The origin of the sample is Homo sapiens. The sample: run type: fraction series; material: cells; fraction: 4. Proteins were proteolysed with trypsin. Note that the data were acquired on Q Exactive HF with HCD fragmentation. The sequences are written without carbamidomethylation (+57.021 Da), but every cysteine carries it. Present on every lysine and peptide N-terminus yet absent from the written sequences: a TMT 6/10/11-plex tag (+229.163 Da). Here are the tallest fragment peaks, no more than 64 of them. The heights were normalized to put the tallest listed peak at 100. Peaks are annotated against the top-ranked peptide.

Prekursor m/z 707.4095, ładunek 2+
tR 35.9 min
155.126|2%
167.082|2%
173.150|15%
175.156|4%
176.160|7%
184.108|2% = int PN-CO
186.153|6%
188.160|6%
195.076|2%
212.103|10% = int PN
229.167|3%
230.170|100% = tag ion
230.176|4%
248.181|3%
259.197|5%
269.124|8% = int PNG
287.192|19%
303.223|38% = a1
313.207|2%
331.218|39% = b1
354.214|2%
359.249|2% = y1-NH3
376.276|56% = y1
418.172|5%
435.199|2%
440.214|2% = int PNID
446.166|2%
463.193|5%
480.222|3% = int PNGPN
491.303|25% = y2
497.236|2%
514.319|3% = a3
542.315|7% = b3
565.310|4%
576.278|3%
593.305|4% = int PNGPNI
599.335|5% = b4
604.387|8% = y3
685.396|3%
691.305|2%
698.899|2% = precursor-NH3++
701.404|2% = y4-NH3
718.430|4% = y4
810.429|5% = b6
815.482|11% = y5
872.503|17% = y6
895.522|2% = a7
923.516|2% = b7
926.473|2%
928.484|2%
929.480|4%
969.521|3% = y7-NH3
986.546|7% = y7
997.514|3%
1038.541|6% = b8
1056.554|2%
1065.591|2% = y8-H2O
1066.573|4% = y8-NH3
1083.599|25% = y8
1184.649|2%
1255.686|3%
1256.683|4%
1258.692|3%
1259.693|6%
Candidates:
- TPNGPNIDK (firm, 99%)
Elemental formula: C56[13C]8H106N14[15N]2O19
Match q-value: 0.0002
Species: Homo sapiens
Observed mass: 1412.804 Da